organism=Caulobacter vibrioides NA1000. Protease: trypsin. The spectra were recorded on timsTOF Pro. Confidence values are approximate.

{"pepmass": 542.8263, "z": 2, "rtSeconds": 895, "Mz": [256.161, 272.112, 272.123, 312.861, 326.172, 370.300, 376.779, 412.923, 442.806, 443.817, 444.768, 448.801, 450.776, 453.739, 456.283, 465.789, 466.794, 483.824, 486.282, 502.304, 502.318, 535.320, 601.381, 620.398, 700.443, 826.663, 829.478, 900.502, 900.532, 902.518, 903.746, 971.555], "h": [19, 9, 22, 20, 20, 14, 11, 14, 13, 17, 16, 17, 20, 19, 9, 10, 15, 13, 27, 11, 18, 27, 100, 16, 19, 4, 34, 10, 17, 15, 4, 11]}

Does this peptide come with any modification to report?
None.

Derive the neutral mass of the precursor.
1083.638 Da [(m/z − 1.00728) × 2].

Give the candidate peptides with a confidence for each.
{"IAAEVVAQKR": 0.99}

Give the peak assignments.
256.16 [b3], 272.12 [internal AAE], 486.28 [y9(2+)], 502.30 [y4], 601.38 [y5], 700.44 [y6], 829.48 [y7], 900.53 [y8], 971.56 [y9]

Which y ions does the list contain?
y4, y5, y6, y7, y8 and y9.

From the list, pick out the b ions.
b3.